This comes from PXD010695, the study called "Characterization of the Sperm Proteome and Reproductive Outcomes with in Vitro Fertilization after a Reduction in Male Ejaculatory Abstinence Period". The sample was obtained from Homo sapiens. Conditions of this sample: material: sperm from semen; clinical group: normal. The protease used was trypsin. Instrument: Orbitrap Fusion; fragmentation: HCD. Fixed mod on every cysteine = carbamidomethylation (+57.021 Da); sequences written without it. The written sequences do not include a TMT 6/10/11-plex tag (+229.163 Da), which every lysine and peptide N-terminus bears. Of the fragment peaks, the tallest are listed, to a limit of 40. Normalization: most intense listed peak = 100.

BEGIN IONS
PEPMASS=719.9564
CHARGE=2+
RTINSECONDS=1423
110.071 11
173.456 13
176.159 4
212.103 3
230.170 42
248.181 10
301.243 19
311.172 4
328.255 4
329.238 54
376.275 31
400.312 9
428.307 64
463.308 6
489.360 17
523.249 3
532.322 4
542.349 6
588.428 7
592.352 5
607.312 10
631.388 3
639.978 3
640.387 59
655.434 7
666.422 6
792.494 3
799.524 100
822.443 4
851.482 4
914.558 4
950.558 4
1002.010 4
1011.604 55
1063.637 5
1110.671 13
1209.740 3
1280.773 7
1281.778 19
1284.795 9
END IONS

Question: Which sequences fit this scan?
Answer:
- VVPDPNVIK [0.99]

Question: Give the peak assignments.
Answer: 212.10 -> internal PN, 230.17 -> whole tag, 301.24 -> a1, 311.17 -> internal PNV, 329.24 -> b1, 376.28 -> y1, 400.31 -> a2, 428.31 -> b2, 489.36 -> y2, 523.25 -> internal PDPNV, 588.43 -> y3, 640.39 -> b4, 799.52 -> y5, 851.48 -> b6, 914.56 -> y6, 950.56 -> b7, 1011.60 -> y7, 1063.64 -> b8, 1110.67 -> y8

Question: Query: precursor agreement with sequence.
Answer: Since the calculated m/z is 719.9553, the error works out to +1.5 ppm.

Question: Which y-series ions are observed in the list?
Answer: y1, y2, y3, y5, y6, y7 and y8.

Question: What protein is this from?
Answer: ATP-dependent RNA helicase DDX19A (DDX19A, Q9NUU7), residues 287 to 295 (other genes whose proteins hold it: 1).